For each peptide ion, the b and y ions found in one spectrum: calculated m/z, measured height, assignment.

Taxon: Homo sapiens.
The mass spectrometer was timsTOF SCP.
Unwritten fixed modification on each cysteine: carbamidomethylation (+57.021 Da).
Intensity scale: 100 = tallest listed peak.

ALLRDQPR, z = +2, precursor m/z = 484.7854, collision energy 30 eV
272.172	68	y2
298.213	68	b3
400.230	100	y3
454.314	29	b4
515.257	55	y4
569.341	66	b5
671.358	42	y5
697.399	40	b6
784.442	36	y6

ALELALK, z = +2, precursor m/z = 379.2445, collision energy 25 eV
260.197	37	y2
314.171	64	b3
331.234	41	y3
427.255	100	b4
444.318	19	y4
573.361	45	y5
686.445	72	y6

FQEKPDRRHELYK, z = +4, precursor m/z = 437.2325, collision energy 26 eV
276.134	32	b2
310.176	37	y2
405.177	38	b3
501.286	38	y7(2+)
529.281	31	b8(2+)
607.325	100	y9(2+)
671.373	42	y10(2+)
689.362	9	y5
718.873	26	b11(2+)
735.894	56	y11(2+)
745.352	26	b6
800.405	32	b12(2+)
1057.554	19	b8

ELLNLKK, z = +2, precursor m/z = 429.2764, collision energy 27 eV
275.208	55	y2
356.218	61	b3
388.292	37	y3
502.335	93	y4
615.419	100	y5
711.440	41	b6
728.503	58	y6

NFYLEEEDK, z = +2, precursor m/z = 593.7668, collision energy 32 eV
262.119	100	b2
425.182	45	b3
520.225	35	y4
538.266	43	b4
649.268	61	y5
762.352	94	y6
925.394	40	b7
925.415	28	y7
1072.483	63	y8

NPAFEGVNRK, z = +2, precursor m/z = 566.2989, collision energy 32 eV
212.103	47	b2
283.140	27	b3
417.257	38	y3
430.208	41	b4
516.325	37	y4
559.251	36	b5
573.347	100	y5
616.273	44	b6
702.389	96	y6
715.341	32	b7
849.458	81	y7
920.495	40	y8
985.485	26	b9
1017.548	27	y9

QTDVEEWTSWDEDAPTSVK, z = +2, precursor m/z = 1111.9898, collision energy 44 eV
345.140	74	b3
444.209	66	b4
531.314	83	y5
573.251	59	b5
602.351	88	y6
702.294	100	b6
717.378	51	y7
846.420	91	y8
888.373	7	b7
961.447	19	y9
989.421	66	b8
1234.559	34	y11
1335.606	19	y12
1377.559	34	b11